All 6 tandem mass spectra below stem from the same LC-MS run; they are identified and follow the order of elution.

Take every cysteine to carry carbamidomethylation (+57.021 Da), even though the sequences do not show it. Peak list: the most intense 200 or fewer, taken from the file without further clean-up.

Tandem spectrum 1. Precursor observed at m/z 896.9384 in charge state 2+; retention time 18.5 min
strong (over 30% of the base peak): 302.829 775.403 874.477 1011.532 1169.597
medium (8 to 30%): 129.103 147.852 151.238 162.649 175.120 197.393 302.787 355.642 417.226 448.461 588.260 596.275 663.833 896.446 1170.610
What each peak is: y1 +R = 175.12, y4 +GAN = 417.23, y8 = 775.40, y9 +V = 874.48, y10 +H = 1011.53, y12 +GT = 1169.60, a2 = 129.10, y12 M+1 = 1170.61
Proposed peptides:
  GVNDTHGTHVTGTVGANR (fairly high)
PTMs: none | Monoisotopic mass: 1791.8612 Da | Backbone bonds with an ion: 6 of 17 | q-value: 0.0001 | Protein: Autotransporter (Serine protease) (PMI2341, B4F2I9)

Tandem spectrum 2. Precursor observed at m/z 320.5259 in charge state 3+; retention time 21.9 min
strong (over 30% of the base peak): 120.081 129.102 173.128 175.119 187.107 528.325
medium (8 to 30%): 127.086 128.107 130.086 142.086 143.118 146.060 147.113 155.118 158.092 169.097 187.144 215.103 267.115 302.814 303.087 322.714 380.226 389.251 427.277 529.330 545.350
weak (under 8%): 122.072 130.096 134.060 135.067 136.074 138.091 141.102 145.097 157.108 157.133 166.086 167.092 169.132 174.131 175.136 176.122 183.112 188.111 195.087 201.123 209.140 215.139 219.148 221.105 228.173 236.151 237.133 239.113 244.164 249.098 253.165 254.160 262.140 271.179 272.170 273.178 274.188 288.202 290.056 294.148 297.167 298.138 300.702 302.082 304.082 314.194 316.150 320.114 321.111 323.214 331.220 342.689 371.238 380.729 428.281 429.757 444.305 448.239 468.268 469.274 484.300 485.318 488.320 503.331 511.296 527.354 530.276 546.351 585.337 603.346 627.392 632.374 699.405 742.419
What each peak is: y1 +R = 175.12, y2 +R = 331.22, y3 +I = 444.31, y4 +T = 545.35, y4^2+ = 273.18, y5^2+ +V = 322.71, y6^2+ +D = 380.23, y7^2+ +V = 429.76, b2 +TV = 201.12, b3 +D = 316.15, y1-H2O = 157.11, y1-NH3 = 158.09, y2-NH3 = 314.19, y3-NH3 = 427.28, y4-NH3 = 528.33, y5-NH3 = 627.39, y6-NH3 = 742.42, b2-H2O = 183.11, b3-H2O = 298.14, a2 = 173.13, int. TIR = 371.24, a2 M+1 = 174.13, y1 M+1 = 176.12, y5^2+ M+1 = 323.21, y6^2+ M+1 = 380.73, y3-NH3 M+1 = 428.28, y4-NH3 M+1 = 529.33, y4 M+1 = 546.35
Proposed peptides:
  TVDVTIRR (high)
PTMs: none | Monoisotopic mass: 958.5560 Da | Backbone bonds with an ion: 7 of 7 | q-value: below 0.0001 | Protein: Aerobic respiration control protein ArcA (arcA, B4EY55)

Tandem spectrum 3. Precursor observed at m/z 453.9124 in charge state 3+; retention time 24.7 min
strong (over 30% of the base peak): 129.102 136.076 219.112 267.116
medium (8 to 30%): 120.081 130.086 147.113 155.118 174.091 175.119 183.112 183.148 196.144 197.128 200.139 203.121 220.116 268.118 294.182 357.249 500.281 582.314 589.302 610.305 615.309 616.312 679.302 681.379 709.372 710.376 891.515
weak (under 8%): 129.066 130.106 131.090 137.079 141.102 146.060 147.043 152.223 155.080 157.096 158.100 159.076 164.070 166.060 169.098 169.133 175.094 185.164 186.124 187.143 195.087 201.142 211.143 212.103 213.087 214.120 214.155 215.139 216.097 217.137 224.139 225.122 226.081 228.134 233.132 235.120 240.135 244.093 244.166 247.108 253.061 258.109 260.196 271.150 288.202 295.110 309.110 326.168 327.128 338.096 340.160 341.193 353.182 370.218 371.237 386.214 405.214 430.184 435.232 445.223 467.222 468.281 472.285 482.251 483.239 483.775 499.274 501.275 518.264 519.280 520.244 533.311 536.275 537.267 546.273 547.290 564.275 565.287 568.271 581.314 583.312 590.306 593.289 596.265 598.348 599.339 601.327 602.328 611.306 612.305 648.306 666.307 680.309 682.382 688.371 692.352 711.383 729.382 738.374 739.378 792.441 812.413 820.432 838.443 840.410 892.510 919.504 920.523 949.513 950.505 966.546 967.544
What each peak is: y1 +K = 147.11, y2 +L = 260.20, y3 +P = 357.25, y9 = 966.55, y9^2+ = 483.78, y10^2+ +V = 533.31, b2 +YM = 295.11, y1-H2O = 129.10, y1-NH3 = 130.09, y4-NH3 = 468.28, y9-NH3 = 949.51, a2 = 267.12, int. VGG = 214.12, int. GGR = 271.15, int. PNQ = 340.16, int. VGGR = 370.22, imm Y = 136.08, y1-H2O M+1 = 130.11, y1-NH3 M+1 = 131.09, imm Y M+1 = 137.08, a2 M+1 = 268.12, y9 M+1 = 967.54
Proposed peptides:
  YMVGGRPNQPLK (fairly high)
PTMs: none | Monoisotopic mass: 1358.7129 Da | Backbone bonds with an ion: 5 of 11 | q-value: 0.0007 | Protein: L-threonine dehydratase (ilvA, B4F1U4)

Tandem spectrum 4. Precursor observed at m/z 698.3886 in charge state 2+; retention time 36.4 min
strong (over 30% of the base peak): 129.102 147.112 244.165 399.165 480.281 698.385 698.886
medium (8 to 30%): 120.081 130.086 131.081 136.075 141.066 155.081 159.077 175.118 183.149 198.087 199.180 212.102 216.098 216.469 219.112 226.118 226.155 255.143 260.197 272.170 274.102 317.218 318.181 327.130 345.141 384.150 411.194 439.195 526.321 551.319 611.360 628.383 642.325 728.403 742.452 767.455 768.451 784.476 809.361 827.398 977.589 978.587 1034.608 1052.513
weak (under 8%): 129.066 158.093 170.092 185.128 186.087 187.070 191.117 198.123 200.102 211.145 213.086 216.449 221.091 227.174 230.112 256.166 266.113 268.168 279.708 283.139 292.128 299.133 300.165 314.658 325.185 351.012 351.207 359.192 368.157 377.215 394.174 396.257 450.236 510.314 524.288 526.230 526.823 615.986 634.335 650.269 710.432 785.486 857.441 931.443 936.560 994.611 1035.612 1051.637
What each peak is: y1 +R = 175.12, y2 +P = 272.17, y5 +TVR = 628.38, y7 +GV = 784.48, y9 +PL = 994.61, y10 +G = 1051.64, y10^2+ = 526.32, b3 +GGT = 216.10, b4 +E = 345.14, y1-NH3 = 158.09, y2-NH3 = 255.14, y4-NH3 = 510.31, y5-NH3 = 611.36, y6-NH3 = 710.43, y7-NH3 = 767.46, y9-NH3 = 977.59, y10-NH3 = 1034.61, b3-H2O = 198.09, b4-H2O = 327.13, b5-H2O = 384.15, p^2+ = 698.39, int. GPLG = 325.19, y10^2+ M+1 = 526.82, p^2+ M+1 = 698.89, y7 M+1 = 785.49, y9-NH3 M+1 = 978.59, y10-NH3 M+1 = 1035.61
Proposed peptides:
  GGTEGPLGVTVRPR (high)
PTMs: none | Monoisotopic mass: 1394.7630 Da | Backbone bonds with an ion: 7 of 13 | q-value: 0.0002 | Protein: tRNA N6-adenosine threonylcarbamoyltransferase (tsaD, B4EW57)
Another precursor seems to contribute: ASADPQGQPWDPK, charge 2, m/z 698.83; its peaks: y1 = 147.11, b2 = 159.08, b3 = 230.11, y2 = 244.17, y3 = 359.19, y5 = 642.33, y7 = 827.40, y9 = 1052.51

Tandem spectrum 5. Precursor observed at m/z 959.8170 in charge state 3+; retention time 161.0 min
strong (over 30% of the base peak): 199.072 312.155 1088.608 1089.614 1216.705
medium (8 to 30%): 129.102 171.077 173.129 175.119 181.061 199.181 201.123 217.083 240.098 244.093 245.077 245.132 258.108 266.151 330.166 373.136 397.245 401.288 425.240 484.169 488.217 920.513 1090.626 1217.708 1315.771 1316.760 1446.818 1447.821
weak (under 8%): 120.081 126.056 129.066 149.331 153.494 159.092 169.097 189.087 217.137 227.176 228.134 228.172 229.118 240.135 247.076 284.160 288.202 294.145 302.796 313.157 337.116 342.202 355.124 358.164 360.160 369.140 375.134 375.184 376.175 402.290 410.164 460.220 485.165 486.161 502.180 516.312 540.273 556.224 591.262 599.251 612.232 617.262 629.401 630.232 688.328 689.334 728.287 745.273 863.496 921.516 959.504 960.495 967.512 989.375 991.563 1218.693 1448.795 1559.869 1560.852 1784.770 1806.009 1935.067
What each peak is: y1 +R = 175.12, y2 +I = 288.20, y3 +I = 401.29, y4 +D = 516.31, y5 +L = 629.40, y7 +AY = 863.50, y8 +G = 920.51, y9 +A = 991.56, y10 +P = 1088.61, y11 +K = 1216.71, y12 +V = 1315.77, y13 +M = 1446.82, y18^2+ = 967.51, b2 +ES = 217.08, b3 +L = 330.17, b2-H2O = 199.07, b3-H2O = 312.16, b4-H2O = 425.24, b5-H2O = 540.27, a2 = 189.09, int. GA = 129.07, int. PA = 169.10, int. SL-CO = 173.13, int. LI-CO = 199.18, int. SL = 201.12, int. ML-CO = 217.14, int. LI = 227.18, int. VK = 228.17, int. ID = 229.12, int. EQ-H2O = 240.10, int. GAD = 244.09, int. DE = 245.08, int. ML = 245.13, int. DM = 247.08, int. EQ = 258.11, int. LID = 342.20, int. DEQ-H2O = 355.12, int. DML = 360.16, int. DEQ = 373.14, int. GADM = 375.13, int. PAGAY = 460.22, int. DEQE = 502.18, b3-H2O M+1 = 313.16, y3 M+1 = 402.29, y8 M+1 = 921.52, y10 M+1 = 1089.61, y10 M+2 = 1090.63, y11 M+1 = 1217.71, y13 M+1 = 1447.82
Proposed peptides:
  ESLIDEQEGADMLMVKPAGAYLDIIR (high)
PTMs: none | Monoisotopic mass: 2876.4300 Da | Backbone bonds with an ion: 15 of 25 | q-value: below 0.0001 | Protein: Delta-aminolevulinic acid dehydratase (hemB, B4EX90)

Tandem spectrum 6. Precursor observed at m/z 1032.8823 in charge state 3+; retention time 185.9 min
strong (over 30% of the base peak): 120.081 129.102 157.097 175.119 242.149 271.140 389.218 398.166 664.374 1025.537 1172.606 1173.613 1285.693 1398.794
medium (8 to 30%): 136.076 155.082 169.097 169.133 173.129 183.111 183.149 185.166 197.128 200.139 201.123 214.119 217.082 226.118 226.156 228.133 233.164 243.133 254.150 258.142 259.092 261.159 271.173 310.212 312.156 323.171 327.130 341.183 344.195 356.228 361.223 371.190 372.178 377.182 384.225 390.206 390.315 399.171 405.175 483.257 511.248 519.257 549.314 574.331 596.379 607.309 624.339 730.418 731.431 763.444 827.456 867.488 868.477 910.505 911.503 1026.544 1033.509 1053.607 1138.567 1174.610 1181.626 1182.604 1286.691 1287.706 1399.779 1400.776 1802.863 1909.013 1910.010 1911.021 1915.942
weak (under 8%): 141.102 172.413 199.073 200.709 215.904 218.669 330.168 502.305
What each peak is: y1 +R = 175.12, y5 = 574.33, y7 +GV = 730.42, y8 +H = 867.49, y10 +SA = 1025.54, y11 +F = 1172.61, y12 +I = 1285.69, y13 +L = 1398.79, y18 = 1909.01, b3 +GAI = 242.15, b4 +F = 389.22, b5 +I = 502.31, y2-NH3 = 271.17, a4 = 361.22, int. VPD = 312.16, int. PDN = 327.13, int. EIS = 330.17, int. IEE = 372.18, int. PDNA = 398.17, int. PDNAI = 511.25, imm F = 120.08, int. PDNA M+1 = 399.17, y10 M+1 = 1026.54, y11 M+1 = 1173.61, y11 M+2 = 1174.61, y12 M+1 = 1286.69, y18 M+1 = 1910.01, y18 M+2 = 1911.02
Proposed peptides:
  GAIFIEEISEVPDNAILIFSAHGVSQAIR (fairly high)
PTMs: none | Monoisotopic mass: 3095.6291 Da | Backbone bonds with an ion: 12 of 28 | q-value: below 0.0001 | Protein: 4-hydroxy-3-methylbut-2-enyl diphosphate reductase (ispH, B4F2T8)

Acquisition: Species in the dataset: Candida albicans and Proteus mirabilis HI4320. Sample conditions: strain: HI4320; medium: KBM cell culture medium; treatment: none (unconditioned medium); time: 5 h. Proteolysis: trypsin. Measurements were performed with Q Exactive HF as the instrument.